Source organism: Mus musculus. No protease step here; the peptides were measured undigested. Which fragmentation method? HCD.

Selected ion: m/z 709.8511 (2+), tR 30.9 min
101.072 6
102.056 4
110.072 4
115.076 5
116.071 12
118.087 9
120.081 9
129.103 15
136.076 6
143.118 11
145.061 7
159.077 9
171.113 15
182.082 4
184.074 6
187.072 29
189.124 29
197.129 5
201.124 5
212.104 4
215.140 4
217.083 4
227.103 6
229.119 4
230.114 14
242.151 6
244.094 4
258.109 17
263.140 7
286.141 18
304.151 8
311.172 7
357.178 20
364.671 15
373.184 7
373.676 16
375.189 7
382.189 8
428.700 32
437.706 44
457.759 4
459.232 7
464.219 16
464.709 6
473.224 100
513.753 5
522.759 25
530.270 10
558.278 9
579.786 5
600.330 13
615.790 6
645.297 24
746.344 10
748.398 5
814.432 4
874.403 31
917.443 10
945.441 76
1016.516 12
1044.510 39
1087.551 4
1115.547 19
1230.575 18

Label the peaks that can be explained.
473.224 [b10^2+], 945.441 [b10], 437.706 [b9^2+], 1044.510 [b11], 428.700 [b9-18^2+], 874.403 [b9], 189.124 [y2], 187.072 [int. AD], 522.759 [b11^2+], 645.297 [b7], 357.178 [y4-18], 1115.547 [b12], 286.141 [y3-18], 1230.575 [b13], 258.109 [int. AAD], 373.676 [b8^2+], 464.219 [b10-18^2+], 364.671 [b8-18^2+], 171.113 [y2-18], 230.114 [int. TQ], 1016.516 [a11], 530.270 [b6], 746.344 [b8], 917.443 [a10], 118.087 [y1], 558.278 [b12^2+], 159.077 [int. SA], 304.151 [y3], 145.061 [int. SG], 459.232 [b5], 375.189 [y4], 615.790 [b13^2+], 464.709 [b10-17^2+], 242.151 [int. AVA], 101.072 [immonium Q], 513.753 [b11-18^2+], 217.083 [int. DT], 1087.551 [a12], 212.104 [int. TQ-18]

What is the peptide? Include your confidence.
#1 RSGSAADTQAVADAV, almost certain